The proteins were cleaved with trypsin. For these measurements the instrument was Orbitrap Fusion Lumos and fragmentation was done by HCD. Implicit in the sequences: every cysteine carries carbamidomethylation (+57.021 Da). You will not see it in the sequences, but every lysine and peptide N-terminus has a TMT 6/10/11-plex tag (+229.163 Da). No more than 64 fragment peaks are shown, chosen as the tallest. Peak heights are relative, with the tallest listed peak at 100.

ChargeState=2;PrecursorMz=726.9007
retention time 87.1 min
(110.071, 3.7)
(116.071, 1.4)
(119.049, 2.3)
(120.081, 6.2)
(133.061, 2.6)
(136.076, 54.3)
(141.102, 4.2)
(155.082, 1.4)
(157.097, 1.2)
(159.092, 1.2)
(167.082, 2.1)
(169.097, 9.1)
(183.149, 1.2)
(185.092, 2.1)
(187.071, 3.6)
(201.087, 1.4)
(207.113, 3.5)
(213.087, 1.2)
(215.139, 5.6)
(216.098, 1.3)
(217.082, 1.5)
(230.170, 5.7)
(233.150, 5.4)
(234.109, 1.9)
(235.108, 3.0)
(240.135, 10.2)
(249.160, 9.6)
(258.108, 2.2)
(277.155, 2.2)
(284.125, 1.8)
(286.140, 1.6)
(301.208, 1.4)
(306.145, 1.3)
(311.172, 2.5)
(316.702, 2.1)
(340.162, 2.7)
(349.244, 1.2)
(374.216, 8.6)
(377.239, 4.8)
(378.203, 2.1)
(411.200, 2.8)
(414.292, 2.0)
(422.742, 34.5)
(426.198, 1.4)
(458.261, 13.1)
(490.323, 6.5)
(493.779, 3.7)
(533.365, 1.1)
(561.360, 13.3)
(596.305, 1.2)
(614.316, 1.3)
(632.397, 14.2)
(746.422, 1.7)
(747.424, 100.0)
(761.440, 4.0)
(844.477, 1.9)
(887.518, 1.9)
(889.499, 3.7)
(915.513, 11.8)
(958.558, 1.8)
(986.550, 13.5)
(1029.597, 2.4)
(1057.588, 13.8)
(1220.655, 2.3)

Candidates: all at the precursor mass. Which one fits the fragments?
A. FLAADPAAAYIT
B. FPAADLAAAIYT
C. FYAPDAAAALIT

Chosen: A (FLAADPAAAYIT). Ion types: b and y; matched: 11 for A, 5 for B and 3 for C.

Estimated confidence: 0.99
Assignments:
120.081 → F immonium
136.076 → Y immonium
141.102 → PA-CO internal
169.097 → PA internal
185.092 → DP-CO internal
187.071 → AD internal
207.113 → AY-CO internal
213.087 → DP internal
215.139 → y2-H2O
230.170 → tag ion
233.150 → y2
235.108 → AY internal
240.135 → PAA internal
249.160 → YI-CO internal
258.108 → AAD internal
277.155 → YI internal
284.125 → ADP internal
306.145 → AAY internal
311.172 → PAAA internal
349.244 → a1
377.239 → b1
378.203 → y3-H2O
490.323 → b2
533.365 → a3
561.360 → b3
632.397 → b4
747.424 → b5
844.477 → b6
887.518 → a7
915.513 → b7
958.558 → a8
986.550 → b8
1029.597 → a9
1057.588 → b9
1220.655 → b10